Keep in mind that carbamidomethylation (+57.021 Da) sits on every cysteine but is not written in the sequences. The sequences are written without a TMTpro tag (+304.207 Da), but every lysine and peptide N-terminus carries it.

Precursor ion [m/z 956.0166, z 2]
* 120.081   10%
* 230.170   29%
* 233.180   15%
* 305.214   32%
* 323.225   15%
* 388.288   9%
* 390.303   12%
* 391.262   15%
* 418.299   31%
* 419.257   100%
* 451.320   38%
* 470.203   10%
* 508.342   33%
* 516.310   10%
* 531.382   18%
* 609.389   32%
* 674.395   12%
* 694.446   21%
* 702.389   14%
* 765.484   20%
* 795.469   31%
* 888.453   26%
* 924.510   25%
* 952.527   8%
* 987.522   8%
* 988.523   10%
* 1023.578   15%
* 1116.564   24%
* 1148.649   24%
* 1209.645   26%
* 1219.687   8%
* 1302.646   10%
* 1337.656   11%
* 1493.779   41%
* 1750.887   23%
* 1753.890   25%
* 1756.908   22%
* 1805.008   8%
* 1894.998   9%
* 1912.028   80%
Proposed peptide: NPWGEVEWTGK (confident)
Intensity explained: 51% | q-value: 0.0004 | From protein: Calpain-2 catalytic subunit (LOC103056946, A0A9F2NI13) | Taxon: Python bivittatus | Neutral mass: 1910.019 Da | Order not shown by the fragments: G4-E5
Fragment assignments: 305.214 tag ion | 391.262 a1 | 419.257 b1 | 451.320 y1 | 470.203 internal PWGE | 508.342 y2 | 516.310 b2 | 609.389 y3 | 674.395 a3 | 702.389 b3 | 795.469 y4 | 888.453 b5 | 924.510 y5 | 987.522 b6 | 1023.578 y6 | 1116.564 b7 | 1209.645 y8 | 1302.646 b8

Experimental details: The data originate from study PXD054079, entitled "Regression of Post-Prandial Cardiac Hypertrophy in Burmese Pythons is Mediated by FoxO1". Species: Python bivittatus. Experimental condition: material: heart ventricle tissue; mixed: pooled feeding timepoints (TMT multiplex). The digest was prepared with trypsin. Spectra from Q Exactive HF-X. Where isotope peaks gave a fragment's charge, it was converted to its singly charged m/z.